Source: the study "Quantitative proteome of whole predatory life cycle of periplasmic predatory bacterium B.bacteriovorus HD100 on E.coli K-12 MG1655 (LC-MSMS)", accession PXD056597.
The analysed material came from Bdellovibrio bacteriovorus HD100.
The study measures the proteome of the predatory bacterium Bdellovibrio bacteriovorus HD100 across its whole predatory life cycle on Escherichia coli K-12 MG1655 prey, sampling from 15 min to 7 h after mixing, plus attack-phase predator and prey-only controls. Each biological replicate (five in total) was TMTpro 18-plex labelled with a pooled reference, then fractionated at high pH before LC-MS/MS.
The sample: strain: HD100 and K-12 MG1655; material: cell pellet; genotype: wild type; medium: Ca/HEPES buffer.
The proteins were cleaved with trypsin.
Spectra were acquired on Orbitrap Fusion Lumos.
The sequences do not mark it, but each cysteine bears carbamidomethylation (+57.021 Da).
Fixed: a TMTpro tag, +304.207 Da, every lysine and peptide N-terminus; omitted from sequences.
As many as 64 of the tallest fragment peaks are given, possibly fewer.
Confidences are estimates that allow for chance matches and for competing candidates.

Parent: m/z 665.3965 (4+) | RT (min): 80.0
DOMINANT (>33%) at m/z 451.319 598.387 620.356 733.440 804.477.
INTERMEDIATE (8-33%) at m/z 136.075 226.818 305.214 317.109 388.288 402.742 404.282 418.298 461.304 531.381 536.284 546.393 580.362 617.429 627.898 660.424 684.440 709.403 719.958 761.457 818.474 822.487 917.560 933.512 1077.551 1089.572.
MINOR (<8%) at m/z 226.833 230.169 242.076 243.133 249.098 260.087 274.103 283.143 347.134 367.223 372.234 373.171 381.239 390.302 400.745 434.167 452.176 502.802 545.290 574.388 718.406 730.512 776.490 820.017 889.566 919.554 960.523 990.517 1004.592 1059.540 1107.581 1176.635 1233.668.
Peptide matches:
  IIETGDSSLALKLEEK	99%
Precursor mass error: -3.9 ppm | Bond coverage: 13 of 15 | Organism: Bdellovibrio bacteriovorus | Order not fixed by the main ion series: T4-D6
Annotated peaks: {"int. GDS-H2O": 242.076, "int. IE": 243.133, "int. GDS": 260.087, "int. TGD": 274.103, "whole tag": 305.214, "a1": 390.302, "y4-H2O 2+": 402.742, "b1": 418.298, "y1": 451.319, "b2": 531.381, "int. LK": 546.393, "y2": 580.362, "int. ALK": 617.429, "y5 2+": 627.898, "b3": 660.424, "y6 2+": 684.440, "y3": 709.403, "y7 2+": 719.958, "int. LALK": 730.512, "y4-H2O": 804.477, "y9 2+": 820.017, "y4": 822.487, "b6": 933.512, "b8-H2O": 1089.572, "b8": 1107.581}
Probably co-isolated: VTDLAISGDGYFK (3+, m/z 665.37): y2 598.387, b3 620.356, b4 733.440, y4 818.474, b6 917.560, y6 990.517, b7 1004.592, y7 1077.551, b9 1176.635, b10 1233.668